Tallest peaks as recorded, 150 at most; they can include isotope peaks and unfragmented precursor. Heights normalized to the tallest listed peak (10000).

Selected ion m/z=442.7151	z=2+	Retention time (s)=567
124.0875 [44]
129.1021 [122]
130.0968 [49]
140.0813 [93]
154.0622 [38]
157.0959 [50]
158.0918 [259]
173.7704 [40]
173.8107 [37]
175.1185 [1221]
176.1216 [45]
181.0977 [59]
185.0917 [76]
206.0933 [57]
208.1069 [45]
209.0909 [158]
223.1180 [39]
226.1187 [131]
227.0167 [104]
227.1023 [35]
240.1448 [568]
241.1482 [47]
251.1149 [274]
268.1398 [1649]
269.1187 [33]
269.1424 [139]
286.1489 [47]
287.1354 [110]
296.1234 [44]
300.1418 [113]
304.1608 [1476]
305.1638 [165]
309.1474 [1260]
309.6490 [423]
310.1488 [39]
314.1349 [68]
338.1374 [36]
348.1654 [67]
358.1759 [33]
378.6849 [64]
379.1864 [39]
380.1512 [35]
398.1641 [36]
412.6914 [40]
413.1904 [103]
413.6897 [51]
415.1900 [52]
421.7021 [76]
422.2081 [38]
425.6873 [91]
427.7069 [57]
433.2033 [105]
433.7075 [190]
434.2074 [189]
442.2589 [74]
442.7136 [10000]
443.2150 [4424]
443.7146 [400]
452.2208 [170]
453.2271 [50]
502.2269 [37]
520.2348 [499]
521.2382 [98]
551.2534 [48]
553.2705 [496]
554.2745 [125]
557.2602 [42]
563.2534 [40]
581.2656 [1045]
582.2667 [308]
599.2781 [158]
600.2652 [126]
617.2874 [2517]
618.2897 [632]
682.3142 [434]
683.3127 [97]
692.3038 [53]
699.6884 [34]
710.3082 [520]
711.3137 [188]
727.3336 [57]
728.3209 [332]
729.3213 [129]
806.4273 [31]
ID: [Gln->pyro-Glu]-QRPSEER
Conf.: 99%
Calculated monoisotopic mass: 883.4148 Da
Bonds covered: 5 of 6
Residues the ladder does not order: Q1-R2
Assignments: 175.1185 is y1, 304.1608 is y2, 433.2033 is y3, 520.2348 is y4, 617.2874 is y5, 309.1474 is y5²⁺, 268.1398 is b2, 452.2208 is b4, 581.2656 is b5, 710.3082 is b6, 158.0918 is y1-NH3, 286.1489 is y2-H2O, 287.1354 is y2-NH3, 415.1900 is y3-H2O, 502.2269 is y4-H2O, 599.2781 is y5-H2O, 600.2652 is y5-NH3, 300.1418 is y5-H2O²⁺, 378.6849 is y6-NH3²⁺, 251.1149 is b2-NH3, 348.1654 is b3-NH3, 563.2534 is b5-H2O, 692.3038 is b6-H2O, 240.1448 is a2, 553.2705 is a5, 682.3142 is a6, 433.7075 is parent-H2O²⁺, 442.7136 is parent²⁺, 157.0959 is int(PS-CO), 185.0917 is int(PS), 296.1234 is int(PSE-H2O), 314.1349 is int(PSE), 176.1216 is y1+i, 241.1482 is a2+i, 269.1424 is b2+i, 305.1638 is y2+i, 309.6490 is y5²⁺+i, 310.1488 is y5²⁺+2i, 379.1864 is y6-NH3²⁺+i, 434.2074 is parent-H2O²⁺+i, 443.2150 is parent²⁺+i, 443.7146 is parent²⁺+2i, 453.2271 is b4+i, 521.2382 is y4+i, 554.2745 is a5+i, 582.2667 is b5+i, 618.2897 is y5+i, 683.3127 is a6+i, 711.3137 is b6+i

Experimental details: The specimen is from Homo sapiens. Experimental condition: treatment: bait: KAT6A-P300 fusion. For digestion, trypsin was used. Acquisition: HCD on Orbitrap Exploris 480.